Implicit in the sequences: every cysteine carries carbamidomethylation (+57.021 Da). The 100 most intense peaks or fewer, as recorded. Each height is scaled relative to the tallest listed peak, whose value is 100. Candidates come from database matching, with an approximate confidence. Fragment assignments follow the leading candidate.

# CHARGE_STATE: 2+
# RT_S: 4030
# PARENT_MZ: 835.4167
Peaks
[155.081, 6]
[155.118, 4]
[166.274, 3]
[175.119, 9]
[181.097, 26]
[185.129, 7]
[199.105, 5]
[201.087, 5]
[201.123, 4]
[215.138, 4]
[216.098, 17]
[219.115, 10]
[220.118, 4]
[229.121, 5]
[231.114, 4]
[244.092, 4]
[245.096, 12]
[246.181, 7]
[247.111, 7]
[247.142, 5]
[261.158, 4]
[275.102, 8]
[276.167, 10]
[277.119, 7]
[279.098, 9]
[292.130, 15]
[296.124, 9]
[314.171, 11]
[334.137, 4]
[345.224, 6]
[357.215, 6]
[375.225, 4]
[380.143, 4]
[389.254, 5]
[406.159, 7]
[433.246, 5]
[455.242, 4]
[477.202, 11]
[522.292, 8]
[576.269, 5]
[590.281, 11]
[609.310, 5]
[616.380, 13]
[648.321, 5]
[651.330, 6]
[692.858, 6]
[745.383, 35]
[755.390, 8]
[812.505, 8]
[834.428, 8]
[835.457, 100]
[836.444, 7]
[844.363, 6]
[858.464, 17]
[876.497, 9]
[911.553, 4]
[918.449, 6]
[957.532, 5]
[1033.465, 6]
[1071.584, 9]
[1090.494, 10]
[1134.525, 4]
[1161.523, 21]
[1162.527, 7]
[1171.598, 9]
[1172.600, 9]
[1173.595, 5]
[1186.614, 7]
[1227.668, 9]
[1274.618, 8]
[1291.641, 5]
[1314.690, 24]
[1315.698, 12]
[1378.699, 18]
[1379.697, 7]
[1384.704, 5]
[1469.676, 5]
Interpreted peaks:
y1	175.119
y2	276.167
y3	389.254
y6	616.380
y8	876.497
y14	1378.699
b2	292.130
y8-CH4SO	812.505
y12-NH3++	609.310
y13-CH4SO	1227.668
b2-NH3	275.102
y14 isotope	1379.697
Peptide: YQSGGSDVLM[Oxidation]GAVITR
Confidence: probable
Elemental formula: C70H116N20O25S
Calculated monoisotopic mass: 1668.8141 Da
Precursor mass error: +2.8 ppm
Explained intensity: 16%
Cleavages seen: 6 of 15
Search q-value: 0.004

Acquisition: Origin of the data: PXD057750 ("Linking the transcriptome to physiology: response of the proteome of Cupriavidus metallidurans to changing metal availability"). Origin (species): Cupriavidus metallidurans CH34. Conditions of this sample: medium: Tris-buffered mineral salt medium with sodium gluconate. The protease used was trypsin. Note that the data were acquired on Orbitrap Exploris 480 with HCD fragmentation.